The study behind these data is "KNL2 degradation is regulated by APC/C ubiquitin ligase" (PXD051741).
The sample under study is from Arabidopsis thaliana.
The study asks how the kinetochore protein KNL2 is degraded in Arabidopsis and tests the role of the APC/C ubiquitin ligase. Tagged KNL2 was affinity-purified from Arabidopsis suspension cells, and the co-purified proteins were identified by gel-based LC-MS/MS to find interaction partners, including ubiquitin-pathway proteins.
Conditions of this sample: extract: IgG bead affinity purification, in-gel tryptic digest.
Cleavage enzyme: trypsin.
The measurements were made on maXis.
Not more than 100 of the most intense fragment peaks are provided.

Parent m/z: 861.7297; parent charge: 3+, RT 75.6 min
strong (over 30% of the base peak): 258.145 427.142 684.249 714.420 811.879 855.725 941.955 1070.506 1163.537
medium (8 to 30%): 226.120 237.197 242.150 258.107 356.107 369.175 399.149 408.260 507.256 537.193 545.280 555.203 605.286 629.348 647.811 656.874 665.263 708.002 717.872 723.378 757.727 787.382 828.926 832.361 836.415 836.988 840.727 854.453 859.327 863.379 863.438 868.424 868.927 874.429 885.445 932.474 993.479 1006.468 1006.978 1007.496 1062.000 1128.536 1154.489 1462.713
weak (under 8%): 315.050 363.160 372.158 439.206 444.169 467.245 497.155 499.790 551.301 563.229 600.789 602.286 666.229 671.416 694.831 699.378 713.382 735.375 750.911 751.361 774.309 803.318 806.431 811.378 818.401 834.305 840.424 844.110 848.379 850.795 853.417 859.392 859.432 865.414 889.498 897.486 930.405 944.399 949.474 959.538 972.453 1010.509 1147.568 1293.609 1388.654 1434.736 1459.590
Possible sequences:
- QEDAQEFLSFIM[Oxidation]DQMHDELLK: confident
Mods: oxidation on M12; Formula: C112H171N27O39S2; Mass error: +0.1 ppm; Share of listed intensity explained: 44%; Bonds covered: 10 of 20; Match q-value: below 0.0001; Observed mass: 2582.167 Da; Order taken from the database: Q1-E2, D3-A4, S9-F10, I11-M12, M15-K21
Peak annotations:
ion	m/z
y7	885.445
y8++	507.256
y9	1128.536
y11	1388.654
y11++	694.831
y13++	811.879
y14++	868.424
y15++	941.955
y16++	1006.468
y17++	1070.506
y19++	1163.537
b2	258.107
b4	444.169
y17-NH3++	1062.000
b3-NH3	356.107
b4-NH3	427.142
b5-NH3	555.203
b6-NH3	684.249
b8-NH3	944.399
p-H2O+++	855.725
y14++ isotope	868.927
y16++ isotope	1006.978